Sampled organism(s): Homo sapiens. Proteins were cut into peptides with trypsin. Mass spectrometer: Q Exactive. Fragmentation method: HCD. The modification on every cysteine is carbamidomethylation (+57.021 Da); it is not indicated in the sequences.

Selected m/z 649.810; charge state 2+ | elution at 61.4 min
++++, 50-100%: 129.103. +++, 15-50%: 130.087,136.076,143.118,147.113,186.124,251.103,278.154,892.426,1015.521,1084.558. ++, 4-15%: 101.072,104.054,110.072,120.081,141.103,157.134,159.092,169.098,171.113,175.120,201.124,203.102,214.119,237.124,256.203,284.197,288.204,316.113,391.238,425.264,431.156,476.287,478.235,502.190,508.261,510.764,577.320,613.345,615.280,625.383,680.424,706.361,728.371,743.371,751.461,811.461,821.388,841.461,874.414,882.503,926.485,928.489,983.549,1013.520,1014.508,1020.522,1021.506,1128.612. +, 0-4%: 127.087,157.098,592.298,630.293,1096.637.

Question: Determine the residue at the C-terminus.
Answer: K, that is, lysine.

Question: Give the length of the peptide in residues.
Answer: Residues: 10.

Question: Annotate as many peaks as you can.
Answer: 147.113 -> y_1 | 278.154 -> y_2 | 391.238 -> y_3 | 577.320 -> y_4 | 706.361 -> y_5 | 821.388 -> y_6 | 892.426 -> y_7 | 1020.522 -> y_8 | 510.764 -> y_8++ | 592.298 -> y_9++ | 478.235 -> b_4 | 129.103 -> y_1-H2O | 130.087 -> y_1-NH3 | 874.414 -> y_7-H2O | 251.103 -> a_2 | 316.113 -> ADE internal | 431.156 -> DEW internal | 104.054 -> immonium M | 136.076 -> immonium Y | 159.092 -> immonium W

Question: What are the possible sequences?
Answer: DYKADEWLMK (prob. 99%)

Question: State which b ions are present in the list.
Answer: b4.